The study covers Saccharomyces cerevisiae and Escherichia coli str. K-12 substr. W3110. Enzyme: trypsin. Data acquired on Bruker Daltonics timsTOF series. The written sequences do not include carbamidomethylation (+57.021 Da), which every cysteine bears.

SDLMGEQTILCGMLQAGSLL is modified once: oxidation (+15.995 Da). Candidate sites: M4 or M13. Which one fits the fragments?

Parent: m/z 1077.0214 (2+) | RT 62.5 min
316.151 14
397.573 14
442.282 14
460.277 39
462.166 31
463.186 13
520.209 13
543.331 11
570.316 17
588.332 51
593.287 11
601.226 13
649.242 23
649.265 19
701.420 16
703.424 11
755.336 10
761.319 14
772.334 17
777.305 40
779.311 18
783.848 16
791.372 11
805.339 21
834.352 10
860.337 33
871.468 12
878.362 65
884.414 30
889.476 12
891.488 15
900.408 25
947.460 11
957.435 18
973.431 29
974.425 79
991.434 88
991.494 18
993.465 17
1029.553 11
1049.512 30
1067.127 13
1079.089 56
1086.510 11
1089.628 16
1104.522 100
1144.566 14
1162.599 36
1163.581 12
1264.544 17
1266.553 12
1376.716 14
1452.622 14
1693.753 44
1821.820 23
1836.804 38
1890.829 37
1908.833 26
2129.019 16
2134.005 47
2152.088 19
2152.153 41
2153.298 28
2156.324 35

M4 accounts for b8 at 878.362, b9 at 991.434 and b10 at 1104.522, which M13 cannot do. M4 is the site: SDLM(ox)GEQTILCGMLQAGSLL.

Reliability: 99%
Ions assigned:
ion	m/z
b3	316.15
y5	460.28
M(ox)GEQ internal	462.17
b4	463.19
b5	520.21
y6-H2O	570.32
y6	588.33
b6	649.24
y7	701.42
b7	777.31
b8-H2O	860.34
y9-H2O	871.47
b8	878.36
y9	889.48
b9-H2O	973.43
b9-NH3	974.43
b9	991.43
y10	1049.51
b10-H2O	1086.51
b10	1104.52
y11-H2O	1144.57
y11	1162.60
b11	1264.54
y13	1376.72
b13	1452.62
b15	1693.75
b17	1821.82
b18-H2O	1890.83
b18	1908.83